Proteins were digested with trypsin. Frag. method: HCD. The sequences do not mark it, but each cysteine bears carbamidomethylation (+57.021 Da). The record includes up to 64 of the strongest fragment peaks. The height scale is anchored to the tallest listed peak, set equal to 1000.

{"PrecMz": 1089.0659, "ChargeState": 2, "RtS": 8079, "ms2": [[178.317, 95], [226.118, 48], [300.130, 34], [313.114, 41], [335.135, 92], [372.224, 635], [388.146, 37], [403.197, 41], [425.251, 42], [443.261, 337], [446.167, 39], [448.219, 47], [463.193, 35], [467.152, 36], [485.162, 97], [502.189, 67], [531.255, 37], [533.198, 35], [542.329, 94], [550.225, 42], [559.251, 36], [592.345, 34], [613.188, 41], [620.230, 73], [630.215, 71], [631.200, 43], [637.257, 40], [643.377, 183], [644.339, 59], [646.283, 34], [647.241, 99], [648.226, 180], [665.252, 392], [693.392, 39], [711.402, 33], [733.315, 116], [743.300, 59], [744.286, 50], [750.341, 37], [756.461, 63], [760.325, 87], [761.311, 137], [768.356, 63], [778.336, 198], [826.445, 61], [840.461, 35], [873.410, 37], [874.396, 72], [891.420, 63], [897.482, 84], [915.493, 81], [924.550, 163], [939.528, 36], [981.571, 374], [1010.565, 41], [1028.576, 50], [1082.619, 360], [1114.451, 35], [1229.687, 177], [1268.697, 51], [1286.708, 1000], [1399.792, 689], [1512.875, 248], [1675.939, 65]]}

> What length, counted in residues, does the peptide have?
22 residues long.

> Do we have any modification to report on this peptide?
Nope.

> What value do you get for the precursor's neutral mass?
2176.117 Da [(m/z − 1.00728) × 2].

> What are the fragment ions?
1286.708 → y14
1399.792 → y15
372.224 → y4
665.252 → b6
981.571 → y11
1082.619 → y12
443.261 → y5
1512.875 → y16
778.336 → b7
643.377 → y7
648.226 → b6-17
1229.687 → y13
924.550 → y10
761.311 → b7-17
647.241 → b6-18
485.162 → b5-17
542.329 → y6
335.135 → internal GNY
760.325 → b7-18
915.493 → y19-17^2
874.396 → b8-17
502.189 → b5
1675.939 → y17
756.461 → y8
891.420 → b8
1268.697 → y14-18
226.118 → internal GPA
448.219 → internal GNYI
403.197 → internal FTGP
313.114 → b3-18
637.257 → a6
750.341 → a7
388.146 → b4
873.410 → b8-18
463.193 → internal QGNY
300.130 → internal QGN

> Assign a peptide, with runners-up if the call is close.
{"DSQGNYIIGFTGPALTVAPGAK": 0.99}

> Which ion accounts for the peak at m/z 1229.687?
What appears at m/z 1229.687 is y13, namely the last 13 residues (FTGPALTVAPGAK), charge 1+.

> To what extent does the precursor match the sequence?
Error in ppm: +0.4 (calculated m/z 1089.0655).

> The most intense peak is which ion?
At m/z 1286.708: y14, corresponding to the last 14 residues (GFTGPALTVAPGAK), charge 1+.